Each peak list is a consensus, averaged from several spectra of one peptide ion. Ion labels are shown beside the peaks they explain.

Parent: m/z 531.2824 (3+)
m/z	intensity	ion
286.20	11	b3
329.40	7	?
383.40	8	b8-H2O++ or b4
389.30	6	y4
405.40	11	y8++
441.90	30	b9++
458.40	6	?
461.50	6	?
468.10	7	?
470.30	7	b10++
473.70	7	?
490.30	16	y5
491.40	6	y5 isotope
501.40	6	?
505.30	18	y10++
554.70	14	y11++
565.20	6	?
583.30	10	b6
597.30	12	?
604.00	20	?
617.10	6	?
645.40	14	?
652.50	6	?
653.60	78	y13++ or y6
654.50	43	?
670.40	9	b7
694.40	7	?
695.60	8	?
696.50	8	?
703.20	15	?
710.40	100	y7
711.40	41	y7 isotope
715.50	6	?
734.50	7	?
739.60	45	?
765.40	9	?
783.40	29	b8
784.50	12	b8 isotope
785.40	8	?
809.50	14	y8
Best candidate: ADVPTVSLVGYTNAGK
Match probability: 0.99
Molecular formula: C70H114N18O24 | Monoisotopic mass: 1590.8253 Da | Species: Escherichia coli | Order taken from the database: A1-V3, P4-T5, N13-K16

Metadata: The sample is from Escherichia coli. Fragmentation | CID. Fragments were measured at unit resolution, so match them within 0.5 m/z.